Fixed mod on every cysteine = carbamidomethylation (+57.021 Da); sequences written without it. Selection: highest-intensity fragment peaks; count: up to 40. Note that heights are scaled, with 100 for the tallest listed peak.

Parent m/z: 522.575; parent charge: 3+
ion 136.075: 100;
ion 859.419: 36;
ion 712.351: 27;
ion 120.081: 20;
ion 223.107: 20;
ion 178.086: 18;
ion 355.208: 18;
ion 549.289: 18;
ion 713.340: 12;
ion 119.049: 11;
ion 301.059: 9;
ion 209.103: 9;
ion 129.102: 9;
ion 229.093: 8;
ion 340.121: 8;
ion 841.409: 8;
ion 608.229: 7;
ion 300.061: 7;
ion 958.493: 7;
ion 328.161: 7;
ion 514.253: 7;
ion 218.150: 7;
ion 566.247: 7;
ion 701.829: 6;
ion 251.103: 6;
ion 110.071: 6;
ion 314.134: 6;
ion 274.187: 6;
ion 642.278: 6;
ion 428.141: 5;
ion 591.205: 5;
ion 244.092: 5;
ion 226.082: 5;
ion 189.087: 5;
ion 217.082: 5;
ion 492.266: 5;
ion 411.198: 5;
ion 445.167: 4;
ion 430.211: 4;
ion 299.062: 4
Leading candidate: YSENNVFYGHHAK [99%]
Modifications: none
Elemental formula: C71H96N20O21
Calculated monoisotopic mass: 1564.7059 Da
Intensity explained: 75%
Bond coverage: 9 of 12
Species: Homo sapiens
Residues the ladder does not order: E3-N5, A12-K13
Fragment assignments: y2 (218.150) | y3 (355.208) | y4 (492.266) | y5 (549.289) | y6 (712.351) | y7 (859.419) | y7^2+ (430.211) | y8 (958.493) | y12^2+ (701.829) | b2 (251.103) | b5 (608.229) | y1-H2O (129.102) | b5-NH3 (591.205) | a2 (223.107) | int(SE-CO) (189.087) | int(HA) (209.103) | int(SE) (217.082) | int(EN-H2O) (226.082) | int(NN) (229.093) | int(EN) (244.092) | int(NNV) (328.161) | int(SENN) (445.167) | imm(H) (110.071) | imm(F) (120.081) | imm(Y) (136.075)

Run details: Derived from Homo sapiens. The experiment used HCD for fragmentation.